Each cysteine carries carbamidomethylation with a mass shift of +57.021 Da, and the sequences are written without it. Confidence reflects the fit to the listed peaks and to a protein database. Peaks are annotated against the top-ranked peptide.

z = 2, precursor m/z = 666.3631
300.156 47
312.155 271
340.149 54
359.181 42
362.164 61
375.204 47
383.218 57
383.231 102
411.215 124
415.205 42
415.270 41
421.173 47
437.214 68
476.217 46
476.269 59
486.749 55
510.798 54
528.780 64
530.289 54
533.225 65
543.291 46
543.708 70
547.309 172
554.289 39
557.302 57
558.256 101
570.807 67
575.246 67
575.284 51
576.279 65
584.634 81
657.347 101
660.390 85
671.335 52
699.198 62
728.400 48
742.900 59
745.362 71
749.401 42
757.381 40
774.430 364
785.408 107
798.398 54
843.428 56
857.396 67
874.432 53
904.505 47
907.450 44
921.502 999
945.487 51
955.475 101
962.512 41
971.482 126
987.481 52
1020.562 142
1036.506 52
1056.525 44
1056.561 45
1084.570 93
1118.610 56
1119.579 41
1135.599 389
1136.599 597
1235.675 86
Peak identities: 476.269 = y4, 547.309 = y5, 660.390 = y6, 774.430 = y7, 921.502 = y8, 1020.562 = y9, 510.798 = y9++, 1135.599 = y10, 312.155 = b3, 785.408 = b7, 971.482 = b9, 1084.570 = b10, 530.289 = y5-NH3, 657.347 = prec-H2O++, 300.156 = internal IAD, 375.204 = internal FNI
Putative peptide: PVDVFNIADITK (0.99)
Molecular formula: C61H98N14O19
Calculated mass: 1330.7133 Da
Cleavages seen: 9 of 11
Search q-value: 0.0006
Neutral mass: 1330.712 Da
Residues the ladder does not order: P1-V2, T11-K12

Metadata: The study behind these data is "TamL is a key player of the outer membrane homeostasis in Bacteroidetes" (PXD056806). The material is from Flavobacterium johnsoniae. Outer membrane or OMV proteins digested by FASP with trypsin; nanoLC (C18 Aurora 25 cm, 60 min gradient) on timsTOF Pro with DDA-PASEF. Recorded for this sample: medium: CYE medium. Protease: trypsin. MS used: timsTOF Pro.